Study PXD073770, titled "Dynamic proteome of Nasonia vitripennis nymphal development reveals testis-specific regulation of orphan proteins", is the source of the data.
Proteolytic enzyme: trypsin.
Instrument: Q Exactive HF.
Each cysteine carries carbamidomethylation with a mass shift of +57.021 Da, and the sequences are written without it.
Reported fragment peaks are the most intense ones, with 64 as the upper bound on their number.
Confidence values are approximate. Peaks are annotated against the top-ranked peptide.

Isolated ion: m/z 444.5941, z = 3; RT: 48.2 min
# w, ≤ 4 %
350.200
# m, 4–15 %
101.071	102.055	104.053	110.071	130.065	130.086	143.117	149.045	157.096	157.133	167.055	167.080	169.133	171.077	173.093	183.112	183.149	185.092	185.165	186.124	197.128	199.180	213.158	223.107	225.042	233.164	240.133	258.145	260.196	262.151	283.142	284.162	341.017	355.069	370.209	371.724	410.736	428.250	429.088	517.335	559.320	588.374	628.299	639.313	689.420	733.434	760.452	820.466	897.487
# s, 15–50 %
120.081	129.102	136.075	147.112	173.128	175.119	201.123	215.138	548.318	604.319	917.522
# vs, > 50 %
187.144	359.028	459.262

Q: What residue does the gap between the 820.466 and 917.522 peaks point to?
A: The separation is 97.056, consistent with proline (P) at residue mass 97.053.

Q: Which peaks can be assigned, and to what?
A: 175.12 [y1 +R]; 548.32 [y4 +PYL]; 733.43 [y6 +GK]; 820.47 [y7 +S]; 410.74 [y7++]; 917.52 [y8 +P]; 459.26 [y8++]; 559.32 [y10++ +SL]; 215.14 [b2 +TL]; 197.13 [b2-H2O]; 284.16 [b3-H2O]; 187.14 [a2]; 370.21 [int(PSGK)]; 136.08 [imm. Y]

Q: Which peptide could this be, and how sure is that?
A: TLSLPSGKPYLR, very high

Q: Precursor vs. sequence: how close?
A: Calc. m/z 444.5942, error -0.3 ppm.

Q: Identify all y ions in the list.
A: y1, y4, y6, y7, y8 and y10.

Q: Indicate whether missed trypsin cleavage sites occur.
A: Zero.